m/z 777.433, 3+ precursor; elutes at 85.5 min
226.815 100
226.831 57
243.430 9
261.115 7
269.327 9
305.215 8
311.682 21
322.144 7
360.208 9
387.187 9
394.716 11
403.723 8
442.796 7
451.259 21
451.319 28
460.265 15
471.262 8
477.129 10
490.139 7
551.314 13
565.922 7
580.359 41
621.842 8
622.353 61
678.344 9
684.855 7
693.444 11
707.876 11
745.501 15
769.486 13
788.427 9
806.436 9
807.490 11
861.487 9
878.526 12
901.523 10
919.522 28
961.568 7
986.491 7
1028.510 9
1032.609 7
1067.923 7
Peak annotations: 305.215 cleaved tag; 387.187 int. LSAD; 451.319 y1; 551.314 b2; 580.359 y2; 622.353 b3; 693.444 y3; 788.427 b5-18; 806.436 b5; 807.490 y4; 861.487 y5-17; 878.526 y5; 901.523 b6-18; 919.522 b6; 1032.609 b7
Plausible peptides:
1) [+304.2071]-M[+15.9949]VAPSILSADFANLEK[+304.2071] | very high, 99%
Modifications: a TMTpro tag on the N-terminus, oxidation on M1 and a TMTpro tag on K16; Monoisotopic mass: 2329.2849 Da; Share of listed intensity explained: 40%; Bonds covered: 10 of 15; Protein: Ribulose-phosphate 3-epimerase (rpe, Q6MJL8); Location: 1-16; Taxon: Bdellovibrio bacteriovorus; Neutral mass: 2329.277 Da

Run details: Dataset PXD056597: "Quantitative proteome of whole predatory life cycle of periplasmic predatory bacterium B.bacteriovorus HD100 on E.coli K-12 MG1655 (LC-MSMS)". Organism(s): Bdellovibrio bacteriovorus HD100. Sample conditions: strain: HD100 and K-12 MG1655; material: cell pellet; genotype: wild type; medium: Ca/HEPES buffer. Protease used: trypsin. Instrument | Orbitrap Fusion Lumos.